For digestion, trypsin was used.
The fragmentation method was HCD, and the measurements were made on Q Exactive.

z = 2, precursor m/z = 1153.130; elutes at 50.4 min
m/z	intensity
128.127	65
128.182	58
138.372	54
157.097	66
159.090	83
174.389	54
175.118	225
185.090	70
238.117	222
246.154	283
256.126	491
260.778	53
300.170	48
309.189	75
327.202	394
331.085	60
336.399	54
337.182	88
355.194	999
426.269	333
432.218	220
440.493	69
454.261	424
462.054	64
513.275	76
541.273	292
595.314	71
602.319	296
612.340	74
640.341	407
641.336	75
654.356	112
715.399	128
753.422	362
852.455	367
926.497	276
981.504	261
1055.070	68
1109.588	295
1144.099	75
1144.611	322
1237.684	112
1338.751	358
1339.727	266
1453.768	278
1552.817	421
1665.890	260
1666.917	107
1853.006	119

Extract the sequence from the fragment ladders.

The neutral mass calculated from the precursor m/z 1153.130 and charge 2+ is 2304.245 Da.

y series read C-terminus first; origin at water plus a proton (19.018):
y1 175.118: +156.100 = R
y2 246.154: +71.036 = A
y 432.218: +186.064 = tentatively W, or A + D, or E + G, order unknown
y 602.319: +170.101 = tentatively A + V, or G + L/I, order unknown
y 715.399: +113.080 = L/I
y 852.455: +137.056 = H
y 981.504: +129.049 = E
y 1109.588: +128.084 = K
y 1237.684: +128.096 = K
y 1338.751: +101.067 = T
y 1453.768: +115.017 = D
y 1552.817: +99.049 = V
y 1665.890: +113.073 = L/I
Final y -> MH+: 639.36 = a gap, not read here

b ladder (N-terminus first), start = proton (1.007):
b 355.194: +354.187 = a gap, not read here
b 454.261: +99.067 = V
b 640.341: +186.080 = W
b 753.422: +113.081 = L/I

These singly charged ions give only part of the sequence: (354.187 Da)VWLVDTKKEHL(170.101 Da)(186.064 Da)AR. Each L may be isoleucine.

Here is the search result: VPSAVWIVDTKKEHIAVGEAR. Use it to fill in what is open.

VPSA accounts for the 354.187 gap (calc. 354.190).
AV accounts for the 170.101 gap (calc. 170.106).
GE accounts for the 186.064 gap (calc. 186.064).
The whole peptide comes to 2304.259 Da, against 2304.245 measured.

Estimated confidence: 0.99
Annotated peaks:
- y(1), 175.118
- y(2), 246.154
- y(4), 432.218
- y(6), 602.319
- y(7), 715.399
- y(8), 852.455
- y(9), 981.504
- y(10), 1109.588
- y(11), 1237.684
- y(12), 1338.751
- y(13), 1453.768
- y(14), 1552.817
- y(15), 1665.890
- y(16)++, 926.497
- y(19)++, 1055.070
- b(4), 355.194
- b(5), 454.261
- b(6), 640.341
- b(7), 753.422
- y(5)-H2O, 513.275
- b(4)-H2O, 337.182
- b(12)-NH3++, 654.356
- a(4), 327.202
- a(5), 426.269
- a(6), 612.340
- precursor-H2O++, 1144.099
- precursor-NH3++, 1144.611
- VG internal, 157.097
- PS internal, 185.090
- PSA-H2O internal, 238.117
- PSA internal, 256.126
- WI internal, 300.170
- PSAVW internal, 541.273
- imm(W), 159.090